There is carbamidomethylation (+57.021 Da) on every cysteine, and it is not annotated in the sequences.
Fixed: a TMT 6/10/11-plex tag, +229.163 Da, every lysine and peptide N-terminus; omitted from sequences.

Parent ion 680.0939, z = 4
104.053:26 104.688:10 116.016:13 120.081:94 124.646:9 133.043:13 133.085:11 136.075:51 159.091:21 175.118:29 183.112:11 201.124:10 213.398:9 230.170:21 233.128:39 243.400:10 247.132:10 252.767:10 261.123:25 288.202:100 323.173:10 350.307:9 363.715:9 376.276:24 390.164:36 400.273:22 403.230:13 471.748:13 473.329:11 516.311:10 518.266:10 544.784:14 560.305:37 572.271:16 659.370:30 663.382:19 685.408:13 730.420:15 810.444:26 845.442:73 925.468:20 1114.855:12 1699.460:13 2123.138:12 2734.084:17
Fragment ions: imm M 104.053, imm F 120.081, imm C(cam) 133.043, imm Y 136.075, y1 175.118, internal VT-H2O 183.112, internal VT 201.124, tag ion 230.170, internal PY-CO 233.128, internal PY 261.123, y2 288.202, internal PYE 390.164, b2 400.273, y3 403.230, y4 516.311, y8-H2O²⁺ 518.266, b3 560.305, b4 659.370, y5 663.382, b5 730.420, y6 810.444, b6 845.442, y7 925.468
Matches:
  GICVADPYEVTVMQDFFIDLR | 99%
PTMs: only the fixed ones; Bond coverage: 12 of 20; Protein: Complement C3 (C3, Q2UVX4); Protein positions: 813-833; Protein's organism: Bos taurus; Observed mass: 2716.346 Da; Residues whose order the peaks leave open: G1-I2, P7-Q14

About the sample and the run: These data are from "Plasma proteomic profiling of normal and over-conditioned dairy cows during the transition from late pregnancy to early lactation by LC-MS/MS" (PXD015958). Species of origin: Bos taurus. The study asks how the plasma proteome of dairy cows changes during the transition from late pregnancy to early lactation, and whether it differs between over-conditioned (high body condition score) and normal cows. Plasma from 5 cows per group at days -49, +7 and +21 relative to calving was measured by TMT 10plex quantitative proteomics, with a pooled internal standard in each plex. Recorded for this sample: strain: Holstein; material: blood plasma. The proteins had been digested by trypsin. Run on Q Exactive Plus.